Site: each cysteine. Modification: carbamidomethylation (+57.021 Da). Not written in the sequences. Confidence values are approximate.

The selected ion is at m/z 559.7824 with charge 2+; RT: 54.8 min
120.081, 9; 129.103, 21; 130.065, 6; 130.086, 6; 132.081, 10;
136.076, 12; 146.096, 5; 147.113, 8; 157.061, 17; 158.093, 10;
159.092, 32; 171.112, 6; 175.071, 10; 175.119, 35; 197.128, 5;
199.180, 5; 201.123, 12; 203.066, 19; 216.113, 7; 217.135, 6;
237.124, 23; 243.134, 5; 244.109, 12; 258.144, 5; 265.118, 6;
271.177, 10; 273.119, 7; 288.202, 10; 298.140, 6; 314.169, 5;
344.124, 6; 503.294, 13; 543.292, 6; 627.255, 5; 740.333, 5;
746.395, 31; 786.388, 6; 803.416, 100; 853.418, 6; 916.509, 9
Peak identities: 158.093 y1-NH3 | 159.092 immonium W | 171.112 int. IG | 175.071 a2 | 175.119 y1 | 203.066 b2 | 216.113 int. GW-CO | 244.109 int. GW | 271.177 y2-NH3 | 273.119 int. GSQ | 288.202 y2 | 298.140 b3-H2O | 503.294 y4 | 543.292 y5-NH3 | 746.395 y6 | 786.388 y7-NH3 | 803.416 y7
Peptide candidates:
1. SDIGWGSQIR (confidence 99%)
Share of listed intensity explained: 62%; Backbone bonds with an ion: 6 of 9; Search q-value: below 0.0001; Taxon: Proteus mirabilis

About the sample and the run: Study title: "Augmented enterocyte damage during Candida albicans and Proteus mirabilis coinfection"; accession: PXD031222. Species in the dataset: Candida albicans and Proteus mirabilis HI4320. Sample conditions: strain: HI4320; medium: KBM cell culture medium; treatment: none (unconditioned medium); time: 5 h. enzyme=trypsin. Instrument | Q Exactive HF.